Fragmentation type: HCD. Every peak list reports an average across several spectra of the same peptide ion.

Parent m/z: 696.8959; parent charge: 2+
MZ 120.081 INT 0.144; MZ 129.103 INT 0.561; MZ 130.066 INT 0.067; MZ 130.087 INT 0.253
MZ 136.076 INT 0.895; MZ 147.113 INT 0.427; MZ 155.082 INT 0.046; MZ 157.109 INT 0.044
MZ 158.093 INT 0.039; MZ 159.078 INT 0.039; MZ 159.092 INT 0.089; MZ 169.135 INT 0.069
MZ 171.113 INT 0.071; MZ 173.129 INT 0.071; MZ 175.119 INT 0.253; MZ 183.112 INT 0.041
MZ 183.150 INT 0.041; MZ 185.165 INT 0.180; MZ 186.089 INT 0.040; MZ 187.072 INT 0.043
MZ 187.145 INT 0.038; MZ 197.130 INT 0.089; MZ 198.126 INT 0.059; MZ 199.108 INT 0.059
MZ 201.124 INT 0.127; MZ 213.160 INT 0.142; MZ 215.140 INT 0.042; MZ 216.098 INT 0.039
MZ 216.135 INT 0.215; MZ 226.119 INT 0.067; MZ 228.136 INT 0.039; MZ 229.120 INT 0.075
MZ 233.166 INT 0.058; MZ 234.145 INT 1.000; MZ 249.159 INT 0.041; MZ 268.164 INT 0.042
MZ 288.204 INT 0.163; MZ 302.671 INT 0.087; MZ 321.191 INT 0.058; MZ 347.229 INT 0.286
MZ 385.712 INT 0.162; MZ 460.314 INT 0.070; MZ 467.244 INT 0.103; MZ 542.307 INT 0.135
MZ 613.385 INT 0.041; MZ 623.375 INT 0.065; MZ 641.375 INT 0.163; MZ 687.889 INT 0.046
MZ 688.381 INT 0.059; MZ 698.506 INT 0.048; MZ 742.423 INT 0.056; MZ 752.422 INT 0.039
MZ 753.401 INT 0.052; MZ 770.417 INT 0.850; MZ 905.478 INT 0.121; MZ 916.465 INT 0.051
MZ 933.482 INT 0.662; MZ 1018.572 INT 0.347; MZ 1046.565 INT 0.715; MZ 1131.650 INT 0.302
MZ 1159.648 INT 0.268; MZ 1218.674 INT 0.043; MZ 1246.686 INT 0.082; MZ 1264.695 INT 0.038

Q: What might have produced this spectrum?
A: RAQSVVD(me)YLISK [99%]

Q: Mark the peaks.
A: y2+ = 234.145 | immonium Y = 136.076 | b7+ = 770.417 | b9+ = 1046.565 | b8+ = 933.482 | y1-H2O+ = 129.103 | y1+ = 147.113 | a9+ = 1018.572 | a10+ = 1131.650 | y3+ = 347.229 | b10+ = 1159.648 | y1-NH3+ = 130.087 | y2-H2O+ = 216.135 | b6+ = 641.375 | b7++ = 385.712 | b5+ = 542.307 | int(IS) = 201.124 | a8+ = 905.478 | b8++ = 467.244 | b11+ = 1246.686 | int(VD(me)) = 229.120 | int(IS-CO) = 173.129 | y4+ = 460.314 | y5+ = 623.375 | p-NH3++ = 688.381 | b6++ = 321.191 | a7+ = 742.423 | p-H2O++ = 687.889 | y11-H2O+ = 1218.674 | int(IS-H2O) = 183.112 | a6+ = 613.385 | y6+ = 752.422 | int(QS) = 216.098

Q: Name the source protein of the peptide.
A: Outer membrane protein A (ompA, P0A910), residues 277 to 288.

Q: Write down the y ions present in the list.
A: y1, y2, y3, y4, y5 and y6.